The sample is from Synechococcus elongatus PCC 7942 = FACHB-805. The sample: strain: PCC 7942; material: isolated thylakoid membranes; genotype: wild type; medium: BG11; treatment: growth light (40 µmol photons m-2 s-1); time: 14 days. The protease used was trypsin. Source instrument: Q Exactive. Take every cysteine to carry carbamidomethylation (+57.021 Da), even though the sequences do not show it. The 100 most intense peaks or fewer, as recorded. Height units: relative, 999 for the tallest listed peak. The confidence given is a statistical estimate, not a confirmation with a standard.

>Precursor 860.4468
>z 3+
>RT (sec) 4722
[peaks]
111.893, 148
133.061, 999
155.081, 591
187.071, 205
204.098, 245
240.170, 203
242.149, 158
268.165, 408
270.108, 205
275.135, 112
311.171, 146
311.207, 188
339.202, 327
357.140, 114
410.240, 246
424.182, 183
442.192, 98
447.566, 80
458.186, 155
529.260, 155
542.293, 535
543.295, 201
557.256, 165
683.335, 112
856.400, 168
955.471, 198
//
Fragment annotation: 133.06 -> y1 +N, 204.10 -> y2 +A, 275.14 -> y3 +A, 542.29 -> y6 +PGI, 458.19 -> b5, 557.26 -> b6 +V, 856.40 -> b9 +VEA, 955.47 -> b10 +V, 187.07 -> y2-NH3, 529.26 -> a6, 155.08 -> int. PG, 242.15 -> int. LQ, 268.17 -> int. IPG, 270.11 -> int. PGD, 339.20 -> int. PGIA, 357.14 -> int. SPGD, 410.24 -> int. PGIAA, 442.19 -> int. PGDAT, 543.30 -> y6 isotope
Putative IDs:
- VGEDGVVEAVSPGDATLQVTIPGIAAN (confidence 0.90)
Elemental formula: C111H183N29O41
Bond coverage: 8 of 26
Protein match: Inner membrane protein-like (Synpcc7942_1617, Q31MS2)
Taxon: Synechococcus elongatus
Order taken from the database: V1-G5, V7-A9, S11-I21, P22-I24